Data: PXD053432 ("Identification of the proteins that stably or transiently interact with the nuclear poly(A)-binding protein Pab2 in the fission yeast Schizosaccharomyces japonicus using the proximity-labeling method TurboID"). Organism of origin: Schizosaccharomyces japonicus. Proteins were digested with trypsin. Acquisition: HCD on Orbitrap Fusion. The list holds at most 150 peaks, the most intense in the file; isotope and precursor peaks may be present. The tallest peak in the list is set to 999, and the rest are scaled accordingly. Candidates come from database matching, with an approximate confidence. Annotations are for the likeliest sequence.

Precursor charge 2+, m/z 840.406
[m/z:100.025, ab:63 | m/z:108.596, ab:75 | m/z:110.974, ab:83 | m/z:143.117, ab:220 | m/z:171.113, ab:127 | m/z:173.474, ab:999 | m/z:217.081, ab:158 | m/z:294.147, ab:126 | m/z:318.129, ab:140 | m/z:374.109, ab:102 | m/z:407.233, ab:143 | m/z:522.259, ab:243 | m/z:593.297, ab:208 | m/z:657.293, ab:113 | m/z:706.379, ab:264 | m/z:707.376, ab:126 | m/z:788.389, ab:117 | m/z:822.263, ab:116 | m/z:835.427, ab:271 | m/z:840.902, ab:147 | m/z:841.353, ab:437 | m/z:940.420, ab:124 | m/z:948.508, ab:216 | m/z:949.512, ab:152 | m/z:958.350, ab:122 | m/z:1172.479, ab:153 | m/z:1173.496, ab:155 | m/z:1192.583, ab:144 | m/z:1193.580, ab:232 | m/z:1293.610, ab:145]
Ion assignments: y2 = 294.147; y3 = 407.233; y4 = 522.259; y5 = 593.297; y6 = 706.379; y7 = 835.427; y8 = 948.508; y10 = 1192.583; y11 = 1293.610; b2 = 171.113; a2 = 143.117; int SE = 217.081; int SET = 318.129; y8 13C = 949.512
Top candidate: AVSETDELELADLM[Oxidation]K (very high, 99%)
Monoisotopic mass: 1678.7971 Da; Matched intensity: 45%; Protein match: Eukaryotic translation initiation factor 2 subunit alpha (tif211, B6K4R7); Taxon: Schizosaccharomyces japonicus; Observed mass: 1678.797 Da; Order not fixed by the main ion series: A1-V2, S3-E4, D6-E7, M14-K15